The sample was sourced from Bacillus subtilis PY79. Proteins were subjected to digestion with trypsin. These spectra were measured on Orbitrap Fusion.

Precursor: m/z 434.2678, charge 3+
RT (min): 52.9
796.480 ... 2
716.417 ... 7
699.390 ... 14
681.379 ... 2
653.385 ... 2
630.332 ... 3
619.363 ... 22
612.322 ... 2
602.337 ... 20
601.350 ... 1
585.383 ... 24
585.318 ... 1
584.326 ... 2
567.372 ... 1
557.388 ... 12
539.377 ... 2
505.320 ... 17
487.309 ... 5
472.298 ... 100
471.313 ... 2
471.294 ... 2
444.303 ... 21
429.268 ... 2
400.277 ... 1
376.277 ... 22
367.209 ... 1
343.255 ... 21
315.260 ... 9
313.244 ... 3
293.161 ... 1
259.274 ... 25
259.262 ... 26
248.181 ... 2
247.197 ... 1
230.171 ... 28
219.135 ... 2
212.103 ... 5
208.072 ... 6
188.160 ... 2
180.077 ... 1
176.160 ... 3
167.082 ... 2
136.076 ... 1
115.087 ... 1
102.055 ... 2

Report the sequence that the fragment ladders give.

Precursor at m/z 434.2678 and 3+, hence neutral mass 1299.782 Da.

y-ion ladder, read starting at the C-terminus, from H2O plus a proton (19.018):
y1 376.277: +357.259 = K(+229.16)
y2 505.320: +129.043 = E
y3 619.363: +114.043 = N
y4 716.417: +97.054 = P
From the last y ion to the whole peptide (MH+): 584.37 = residues not identified by this step

Here is the b series, read from the N-terminus and starting from a proton (1.007):
b1 343.255: +342.248 = L/I with the terminal +229.16
b2 472.298: +129.043 = E
b3 585.383: +113.085 = L/I
b5 796.480: +211.097 = a gap that may be N + P (this step gives no order)
From the final b ion to the whole peptide (MH+ minus water): 486.30 = a gap that may be E + K(+229.16) (this step gives no order)

Matched peptide: (tmt)-LEIPNEK(tmt). Calculated mass: 1299.780 Da. The ladders do not distinguish L from I.

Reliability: near certain, 99%
Matched peaks:
472.298 b2
230.171 intact tag
585.383 b3
376.277 y1
619.363 y3
444.303 a2
343.255 b1
602.337 y3-NH3
505.320 y2
699.390 y4-NH3
557.388 a3
315.260 a1
716.417 y4
487.309 y2-H2O
212.103 int(PN)
102.055 Imm-E
796.480 b5
601.350 y3-H2O
567.372 b3-H2O